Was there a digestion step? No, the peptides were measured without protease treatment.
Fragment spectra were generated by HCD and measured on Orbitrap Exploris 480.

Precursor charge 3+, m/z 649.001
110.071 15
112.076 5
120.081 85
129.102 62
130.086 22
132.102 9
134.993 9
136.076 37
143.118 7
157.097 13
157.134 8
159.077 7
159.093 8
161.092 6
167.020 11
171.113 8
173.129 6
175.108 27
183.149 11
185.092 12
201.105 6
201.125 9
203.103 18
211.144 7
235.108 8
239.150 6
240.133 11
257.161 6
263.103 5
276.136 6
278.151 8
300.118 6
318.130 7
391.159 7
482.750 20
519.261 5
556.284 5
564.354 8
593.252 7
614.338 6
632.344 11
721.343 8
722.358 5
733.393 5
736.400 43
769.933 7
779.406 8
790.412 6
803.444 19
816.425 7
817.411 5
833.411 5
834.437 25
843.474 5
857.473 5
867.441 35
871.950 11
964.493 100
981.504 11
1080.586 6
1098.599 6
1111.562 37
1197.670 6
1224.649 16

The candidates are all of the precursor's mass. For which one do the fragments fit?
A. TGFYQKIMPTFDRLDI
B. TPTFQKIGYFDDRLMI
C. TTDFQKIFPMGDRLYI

C
Counting the matched b and y ions gives 2 for A, 1 for B and 15 for C.

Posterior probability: 0.99
Matched peaks: 132.102 is y1 +I | 564.354 is y4 +RLY | 736.400 is y6 +GD | 867.441 is y7 +M | 964.493 is y8 +P | 482.750 is y8²⁺ | 1111.562 is y9 +F | 556.284 is y9²⁺ | 1224.649 is y10 +I | 871.950 is y14²⁺ | 203.103 is b2 +TT | 318.130 is b3 +D | 593.252 is b5 +FQ | 834.437 is b7 +KI | 981.504 is b8 +F | 185.092 is b2-H2O | 300.118 is b3-H2O | 816.425 is b7-H2O | 817.411 is b7-NH3 | 175.108 is a2 | 235.108 is int DF-CO | 257.161 is int QK | 263.103 is int DF | 276.136 is int FQ | 391.159 is int DFQ | 120.081 is immonium F | 136.076 is immonium Y